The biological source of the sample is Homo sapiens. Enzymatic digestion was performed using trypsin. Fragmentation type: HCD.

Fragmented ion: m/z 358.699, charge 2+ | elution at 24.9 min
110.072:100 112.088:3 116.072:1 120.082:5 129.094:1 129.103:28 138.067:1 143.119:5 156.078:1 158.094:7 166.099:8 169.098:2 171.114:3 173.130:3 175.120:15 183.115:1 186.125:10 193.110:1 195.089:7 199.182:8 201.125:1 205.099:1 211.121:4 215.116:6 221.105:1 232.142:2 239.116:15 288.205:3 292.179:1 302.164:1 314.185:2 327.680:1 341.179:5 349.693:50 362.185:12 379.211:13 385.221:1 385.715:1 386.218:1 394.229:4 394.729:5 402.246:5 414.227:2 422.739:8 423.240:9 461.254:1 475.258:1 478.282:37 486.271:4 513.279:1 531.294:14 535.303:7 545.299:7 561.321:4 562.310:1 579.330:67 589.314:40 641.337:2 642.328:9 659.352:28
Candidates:
1. HTVFGR, secure, 99%
PTMs: none | Molecular formula: C32H49N11O8 | Calculated mass: 715.3766 Da | Explained intensity: 59% | Measured neutral mass: 715.383 Da | Order not fixed by the main ion series: none
Matched peaks:
110.072  imm H
579.330  y5
349.693  precursor-H2O²⁺
478.282  y4
239.116  b2
175.120  y1
379.211  y3
362.185  y3-NH3
158.094  y1-NH3
215.116  y2-NH3
120.082  imm F
211.121  a2
561.321  y5-H2O
173.130  int(TV-CO)
112.088  imm R-NH3
232.142  y2
201.125  int(TV)
205.099  int(FG)
221.105  b2-H2O
183.115  int(TV-H2O)
461.254  y4-NH3